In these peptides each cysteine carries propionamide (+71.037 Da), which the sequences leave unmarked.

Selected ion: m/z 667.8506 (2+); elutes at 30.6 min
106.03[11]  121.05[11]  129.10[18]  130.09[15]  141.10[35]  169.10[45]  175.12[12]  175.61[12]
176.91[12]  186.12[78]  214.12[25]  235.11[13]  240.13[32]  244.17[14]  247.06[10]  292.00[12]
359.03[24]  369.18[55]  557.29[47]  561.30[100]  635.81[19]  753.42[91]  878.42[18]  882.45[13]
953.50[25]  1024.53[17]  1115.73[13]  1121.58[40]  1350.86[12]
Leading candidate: NVPAAEPVPESPK
Estimated probability: 99%
Other candidates: none in contention
Chemical formula: C59H95N15O20
Calculated mass: 1333.6878 Da
Mass error: -0.8 ppm
Intensity explained: 77%
Bonds covered: 6 of 12
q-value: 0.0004
Measured neutral mass: 1333.687 Da
Peaks accounted for: y2 +PK = 244.17, y5 +PES = 557.29, y7 +PV = 753.42, y9 +AE = 953.50, y10 +A = 1024.53, y11 +P = 1121.58, y11++ = 561.30, b2 +NV = 214.12, y1-H2O = 129.10, y1-NH3 = 130.09, a2 = 186.12, internal PA-CO = 141.10, internal PA = 169.10, internal PAA = 240.13, internal PAAE = 369.18

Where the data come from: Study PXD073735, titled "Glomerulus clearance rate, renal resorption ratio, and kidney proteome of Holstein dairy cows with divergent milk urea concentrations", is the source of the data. Sample source (organism): Bos taurus. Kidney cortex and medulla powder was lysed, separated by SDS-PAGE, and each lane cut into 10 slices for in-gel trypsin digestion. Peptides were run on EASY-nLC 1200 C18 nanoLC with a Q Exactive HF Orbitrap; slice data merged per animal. Protein digestion was performed with trypsin. Spectra from Q Exactive HF.